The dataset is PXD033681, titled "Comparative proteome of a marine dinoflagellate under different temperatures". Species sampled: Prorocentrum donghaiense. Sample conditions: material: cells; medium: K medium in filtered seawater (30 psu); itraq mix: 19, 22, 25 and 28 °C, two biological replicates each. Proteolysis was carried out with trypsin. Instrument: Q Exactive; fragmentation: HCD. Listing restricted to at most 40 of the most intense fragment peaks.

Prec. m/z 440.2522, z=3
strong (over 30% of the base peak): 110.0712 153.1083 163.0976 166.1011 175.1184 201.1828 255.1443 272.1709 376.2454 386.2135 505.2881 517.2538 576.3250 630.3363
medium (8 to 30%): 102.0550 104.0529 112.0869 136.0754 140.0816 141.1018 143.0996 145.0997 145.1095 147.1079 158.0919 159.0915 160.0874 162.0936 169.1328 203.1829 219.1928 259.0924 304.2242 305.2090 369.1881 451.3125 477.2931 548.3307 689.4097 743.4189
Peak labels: 175.1184 -> y1+; 272.1709 -> y2+; 386.2135 -> y3+; 517.2538 -> y4+; 630.3363 -> y5+; 743.4189 -> y6+; 376.2454 -> b1+; 505.2881 -> b2+; 576.3250 -> b3+; 689.4097 -> b4+; 158.0919 -> y1-NH3+; 255.1443 -> y2-NH3+; 369.1881 -> y3-NH3+; 477.2931 -> a2+; 548.3307 -> a3+; 102.0550 -> immonium E; 104.0529 -> immonium M; 112.0869 -> immonium R-NH3; 305.2090 -> tag ion
Proposed peptide: [+304.2054]-AEAILMNPR
Match probability: 0.99
Mods: an iTRAQ 8-plex tag on the N-terminus | Molecular formula: C50[13C]7H99N16[15N]O16S | Calculated mass: 1317.7382 Da | Error: -2.6 ppm | Bond coverage: 8 of 8 | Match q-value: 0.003 | Protein match: Clathrin heavy chain (PCOR1329_LOCUS42518, A0ABN9TVQ9) | Position in protein: 68-76 | Order not shown by the fragments: none